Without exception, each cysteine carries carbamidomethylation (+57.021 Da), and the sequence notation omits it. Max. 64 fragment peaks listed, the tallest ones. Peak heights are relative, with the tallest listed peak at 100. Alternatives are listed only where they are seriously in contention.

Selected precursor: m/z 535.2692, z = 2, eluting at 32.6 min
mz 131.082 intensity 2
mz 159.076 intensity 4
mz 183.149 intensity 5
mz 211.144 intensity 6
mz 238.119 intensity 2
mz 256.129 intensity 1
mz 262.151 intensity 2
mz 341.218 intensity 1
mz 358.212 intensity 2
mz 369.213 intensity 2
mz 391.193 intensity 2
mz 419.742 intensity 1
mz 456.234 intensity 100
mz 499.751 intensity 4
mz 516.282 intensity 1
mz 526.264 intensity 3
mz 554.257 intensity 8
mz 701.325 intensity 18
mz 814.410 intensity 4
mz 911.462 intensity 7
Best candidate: ASPLFYESR
Confidence in the match: very high, 99%
PTMs: none; Calculated monoisotopic mass: 1068.5240 Da; Neutral mass: 1068.524 Da
Ions assigned: a2+ at 131.082; b2+ at 159.076; int(PL-CO) at 183.149; int(PL) at 211.144; b3-H2O+ at 238.119; b3+ at 256.129; y2+ at 262.151; a4+ at 341.218; int(PLF) at 358.212; b4+ at 369.213; y3+ at 391.193; y7++ at 456.234; y8++ at 499.751; b5+ at 516.282; parent-H2O++ at 526.264; y4+ at 554.257; y5+ at 701.325; y6+ at 814.410; y7+ at 911.462

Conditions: The sample: run type: standard. Tandem mass spectra were obtained by HCD. Material: synthetic peptides.